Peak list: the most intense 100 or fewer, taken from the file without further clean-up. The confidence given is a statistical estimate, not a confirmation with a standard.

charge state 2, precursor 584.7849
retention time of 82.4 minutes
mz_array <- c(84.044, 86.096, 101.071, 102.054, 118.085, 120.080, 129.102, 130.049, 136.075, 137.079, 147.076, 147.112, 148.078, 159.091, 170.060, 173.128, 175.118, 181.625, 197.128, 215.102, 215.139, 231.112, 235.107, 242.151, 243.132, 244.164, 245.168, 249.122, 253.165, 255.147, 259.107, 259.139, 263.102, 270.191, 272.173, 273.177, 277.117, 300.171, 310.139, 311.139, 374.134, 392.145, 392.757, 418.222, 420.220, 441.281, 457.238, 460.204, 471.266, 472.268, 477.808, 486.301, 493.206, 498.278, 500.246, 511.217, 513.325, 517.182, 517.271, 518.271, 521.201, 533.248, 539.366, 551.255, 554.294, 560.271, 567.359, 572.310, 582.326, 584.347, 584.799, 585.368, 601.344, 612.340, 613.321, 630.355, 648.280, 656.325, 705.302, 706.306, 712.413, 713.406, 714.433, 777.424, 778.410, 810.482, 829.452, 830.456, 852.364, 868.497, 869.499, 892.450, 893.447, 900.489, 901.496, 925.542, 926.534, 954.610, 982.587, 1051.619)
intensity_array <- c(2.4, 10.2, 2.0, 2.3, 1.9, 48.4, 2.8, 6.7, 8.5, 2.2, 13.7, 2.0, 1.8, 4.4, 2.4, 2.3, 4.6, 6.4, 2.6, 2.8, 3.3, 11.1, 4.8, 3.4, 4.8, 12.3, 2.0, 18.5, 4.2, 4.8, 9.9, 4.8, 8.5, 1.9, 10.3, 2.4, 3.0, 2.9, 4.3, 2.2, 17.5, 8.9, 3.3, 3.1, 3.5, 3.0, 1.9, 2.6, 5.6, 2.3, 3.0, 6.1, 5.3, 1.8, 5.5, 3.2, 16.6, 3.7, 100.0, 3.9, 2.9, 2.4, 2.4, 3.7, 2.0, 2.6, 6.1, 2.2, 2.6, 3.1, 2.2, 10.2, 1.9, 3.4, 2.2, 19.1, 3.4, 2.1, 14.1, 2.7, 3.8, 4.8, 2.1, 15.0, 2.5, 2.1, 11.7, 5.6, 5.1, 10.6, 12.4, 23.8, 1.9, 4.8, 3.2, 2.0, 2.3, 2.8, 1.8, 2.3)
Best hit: EFDFLPGSTR [confident]
Explained intensity: 49%; Measured neutral mass: 1167.555 Da; Order not shown by the fragments: E1-F2, G7-T9
What each peak is: 84.044 = Imm-E-H2O, 86.096 = Imm-L/I, 102.054 = a1, 120.080 = Imm-F, 175.118 = y1, 235.107 = internal FD-CO, 249.122 = a2, 259.107 = b2-H2O, 259.139 = y5^2, 263.102 = internal FD, 277.117 = b2, 374.134 = b3-H2O, 392.145 = b3, 420.220 = y4, 500.246 = y5-NH3, 517.271 = y5, 518.271 = y5 M+1, 521.201 = b4-H2O, 612.340 = y6-H2O, 630.355 = y6, 777.424 = y7, 892.450 = y8, 893.447 = y8 M+1
Further peaks fit a co-eluting peptide: IRPSLFDAFGDDSSPK, charge 3, m/z 584.62; its peaks: 147.112 = y1, 244.164 = y2, 270.191 = b2, 567.359 = b5, 648.280 = y6, 705.302 = y7, 829.452 = b7, 900.489 = b8

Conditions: Organism of origin: Arabidopsis thaliana. Recorded for this sample: genotype: DCS3 overexpression (HA tag); treatment: immunoprecipitation bait DCS3 (HA tag). enzyme=trypsin. Instrument = Orbitrap Fusion; fragmentation = HCD.